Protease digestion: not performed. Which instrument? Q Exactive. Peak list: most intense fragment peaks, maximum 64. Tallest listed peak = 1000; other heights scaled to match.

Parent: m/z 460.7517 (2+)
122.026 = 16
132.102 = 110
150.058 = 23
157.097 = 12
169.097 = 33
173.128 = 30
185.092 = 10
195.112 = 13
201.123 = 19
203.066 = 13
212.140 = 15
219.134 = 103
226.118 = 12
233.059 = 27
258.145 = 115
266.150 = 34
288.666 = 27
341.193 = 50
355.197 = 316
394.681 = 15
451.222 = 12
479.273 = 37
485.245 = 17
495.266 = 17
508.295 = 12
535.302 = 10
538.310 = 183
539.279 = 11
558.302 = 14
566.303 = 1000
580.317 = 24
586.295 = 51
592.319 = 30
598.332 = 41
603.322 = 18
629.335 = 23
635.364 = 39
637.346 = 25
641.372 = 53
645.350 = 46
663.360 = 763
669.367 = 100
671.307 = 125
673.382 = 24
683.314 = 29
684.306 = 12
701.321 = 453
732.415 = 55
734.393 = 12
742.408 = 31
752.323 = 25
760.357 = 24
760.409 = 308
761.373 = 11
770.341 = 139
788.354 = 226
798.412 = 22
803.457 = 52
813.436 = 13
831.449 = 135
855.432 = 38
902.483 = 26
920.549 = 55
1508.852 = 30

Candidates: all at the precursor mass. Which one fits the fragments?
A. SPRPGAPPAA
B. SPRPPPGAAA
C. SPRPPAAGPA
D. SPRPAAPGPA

Option A.

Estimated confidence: confident
Fragment annotation:
  157.10 a2
  169.10 internal-AP
  185.09 b2
  195.11 internal-PP
  226.12 internal-PGA
  258.15 y3
  266.15 internal-APP
  341.19 b3
  355.20 y4
  479.27 internal-PRPGA
  495.27 b5
  538.31 a6
  566.30 b6
  635.36 a7
  645.35 b7-H2O
  663.36 b7
  732.42 a8
  742.41 b8-H2O
  760.41 b8
  803.46 a9
  813.44 b9-H2O
  831.45 b9